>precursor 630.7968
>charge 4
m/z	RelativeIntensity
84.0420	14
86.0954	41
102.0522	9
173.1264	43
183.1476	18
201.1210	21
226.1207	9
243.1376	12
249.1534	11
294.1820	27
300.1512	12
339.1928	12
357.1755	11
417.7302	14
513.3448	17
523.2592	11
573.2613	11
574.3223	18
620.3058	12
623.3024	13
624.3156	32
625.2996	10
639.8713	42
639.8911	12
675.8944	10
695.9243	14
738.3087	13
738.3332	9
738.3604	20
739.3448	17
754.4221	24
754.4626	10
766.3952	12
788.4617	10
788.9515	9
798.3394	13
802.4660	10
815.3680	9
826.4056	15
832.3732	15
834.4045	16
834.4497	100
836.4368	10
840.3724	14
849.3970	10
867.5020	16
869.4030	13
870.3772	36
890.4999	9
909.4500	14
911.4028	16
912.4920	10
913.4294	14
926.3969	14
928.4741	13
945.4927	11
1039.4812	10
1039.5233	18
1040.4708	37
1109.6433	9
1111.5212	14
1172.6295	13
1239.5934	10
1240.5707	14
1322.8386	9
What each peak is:
294.1820	y_2
623.3024	y_5
738.3332	y_6
1039.4812	y_9
201.1210	b_2
909.4500	b_9
1040.4708	b_10
1111.5212	b_11
1239.5934	b_12
826.4056	b_16^2
173.1264	a_2
86.0954	imm L/I
Hits: {"TVLSANADHMAQIEGLMDDVDFK": "90%"}
Formula: C107H170N28O38S2
Mass error: -3.6 ppm
Bond coverage: 10 of 22
Taxon: Homo sapiens
Precursor neutral mass: 2519.158 Da
Residues whose order the peaks leave open: T1-V2, L3-H9, I13-E14, G15-L16, D19-D21, F22-K23

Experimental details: Biological source: Homo sapiens. Sample conditions: material: induced pluripotent stem cells; strain: 32R1-P32. Protein cleavage by trypsin. MS instrument: TripleTOF 5600.